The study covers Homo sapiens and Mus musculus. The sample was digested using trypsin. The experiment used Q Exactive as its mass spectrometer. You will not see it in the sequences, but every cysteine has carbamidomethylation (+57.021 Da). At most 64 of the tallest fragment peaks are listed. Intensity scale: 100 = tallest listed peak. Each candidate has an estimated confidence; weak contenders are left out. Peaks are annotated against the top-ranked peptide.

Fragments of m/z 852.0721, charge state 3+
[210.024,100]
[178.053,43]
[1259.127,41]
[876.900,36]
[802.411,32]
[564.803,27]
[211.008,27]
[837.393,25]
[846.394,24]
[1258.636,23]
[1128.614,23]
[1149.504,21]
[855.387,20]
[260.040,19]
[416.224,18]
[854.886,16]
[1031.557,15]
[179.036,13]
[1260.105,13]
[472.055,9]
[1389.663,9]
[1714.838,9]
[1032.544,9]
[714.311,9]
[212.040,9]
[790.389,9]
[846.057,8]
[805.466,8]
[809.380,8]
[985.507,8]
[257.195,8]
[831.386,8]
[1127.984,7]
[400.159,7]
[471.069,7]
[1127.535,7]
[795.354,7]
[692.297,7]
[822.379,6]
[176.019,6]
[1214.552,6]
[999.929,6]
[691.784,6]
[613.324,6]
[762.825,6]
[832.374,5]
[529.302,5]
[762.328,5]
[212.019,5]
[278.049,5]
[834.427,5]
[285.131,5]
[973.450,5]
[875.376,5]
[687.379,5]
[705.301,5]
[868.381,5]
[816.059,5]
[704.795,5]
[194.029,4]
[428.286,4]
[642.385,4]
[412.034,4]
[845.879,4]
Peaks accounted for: y4 (416.224); y5 (529.302); y6 (642.385); y7 (805.466); y9 (1031.557); y10 (1128.614); y10++ (564.803); y12 (1389.663); y15++ (876.900); y17++ (999.929); y20++ (1149.504); b2 (257.195); b6 (687.379); b7 (802.411); b13++ (762.328); b15++ (875.376); y13-H2O++ (762.825); y15-NH3++ (868.381); b12-H2O++ (704.795); b12-NH3++ (705.301); parent-H2O+++ (846.057); parent-NH3+++ (846.394)
Shortlist:
  KKGLEMDPIDCTPPEYILPGSR with a calcium ion in place of two protons (+37.947 Da) (unlocalised), probability 0.90
Neutral mass: 2553.194 Da